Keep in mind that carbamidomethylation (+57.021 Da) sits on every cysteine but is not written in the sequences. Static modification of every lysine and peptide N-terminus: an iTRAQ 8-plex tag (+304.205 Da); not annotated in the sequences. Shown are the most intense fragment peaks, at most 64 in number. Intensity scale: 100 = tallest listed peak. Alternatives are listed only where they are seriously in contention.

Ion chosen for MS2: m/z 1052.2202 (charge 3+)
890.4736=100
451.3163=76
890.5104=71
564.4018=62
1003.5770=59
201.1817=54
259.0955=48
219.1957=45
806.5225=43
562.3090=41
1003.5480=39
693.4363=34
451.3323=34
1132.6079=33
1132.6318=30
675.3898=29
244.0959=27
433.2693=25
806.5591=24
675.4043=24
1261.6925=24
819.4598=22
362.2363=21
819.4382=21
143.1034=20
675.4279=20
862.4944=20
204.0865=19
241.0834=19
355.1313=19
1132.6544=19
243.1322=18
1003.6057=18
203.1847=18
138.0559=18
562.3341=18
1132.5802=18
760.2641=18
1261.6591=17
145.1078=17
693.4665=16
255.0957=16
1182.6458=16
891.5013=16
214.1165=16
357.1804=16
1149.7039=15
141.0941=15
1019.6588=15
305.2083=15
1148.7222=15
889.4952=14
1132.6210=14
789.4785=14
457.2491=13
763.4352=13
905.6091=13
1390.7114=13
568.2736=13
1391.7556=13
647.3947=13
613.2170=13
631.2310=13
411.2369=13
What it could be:
  GAELSGAIEEEEQDMIENVLEIK [near certain]
Theoretical neutral mass: 3153.6212 Da | Precursor error: +5.6 ppm | Matched intensity: 39% | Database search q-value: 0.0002 | Precursor neutral mass: 3153.639 Da | Order taken from the database: S5-G6, E12-E17
Marked peaks: 451.32 is y1 | 564.40 is y2 | 693.44 is y3 | 806.52 is y4 | 905.61 is y5 | 1019.66 is y6 | 362.24 is b1 | 433.27 is b2 | 562.31 is b3 | 675.40 is b4 | 819.46 is b6 | 890.47 is b7 | 1003.58 is b8 | 1132.62 is b9 | 1261.66 is b10 | 1390.71 is b11 | 675.43 is y3-H2O | 862.49 is a7 | 357.18 is internal IEN

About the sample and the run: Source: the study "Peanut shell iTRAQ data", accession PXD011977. This one is from Arachis hypogaea. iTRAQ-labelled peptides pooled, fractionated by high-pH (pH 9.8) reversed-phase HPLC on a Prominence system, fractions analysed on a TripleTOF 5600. Conditions of this sample: run type: fraction series; material: shell; extract: high-pH reversed-phase peptide fraction; itraq channels: mixed treatment conditions. Protease for the digest: trypsin. Mass spectrometer used: TripleTOF 5600.